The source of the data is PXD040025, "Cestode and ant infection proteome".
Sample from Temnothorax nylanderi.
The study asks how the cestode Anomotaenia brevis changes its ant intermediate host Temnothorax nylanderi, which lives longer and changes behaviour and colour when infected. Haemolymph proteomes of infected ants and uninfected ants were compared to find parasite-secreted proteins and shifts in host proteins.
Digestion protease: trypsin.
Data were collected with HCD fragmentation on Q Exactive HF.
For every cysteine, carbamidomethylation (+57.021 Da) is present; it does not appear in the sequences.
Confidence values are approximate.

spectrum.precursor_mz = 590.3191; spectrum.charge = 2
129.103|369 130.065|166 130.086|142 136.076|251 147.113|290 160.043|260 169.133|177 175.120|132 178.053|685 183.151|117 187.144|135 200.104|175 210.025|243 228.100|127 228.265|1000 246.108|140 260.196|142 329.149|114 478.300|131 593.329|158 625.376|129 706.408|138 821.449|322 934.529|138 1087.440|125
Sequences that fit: {"SGTLDLDAFLK": 0.99}
PTMs: none
Bond coverage: 7 of 10
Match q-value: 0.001
Precursor neutral mass: 1178.624 Da
Annotation: y1-H2O 129.103, y1-NH3 130.086, y1 147.113, b3-H2O 228.100, b3 246.108, y2 260.196, y4 478.300, y5 593.329, y6 706.408, y7 821.449, y8 934.529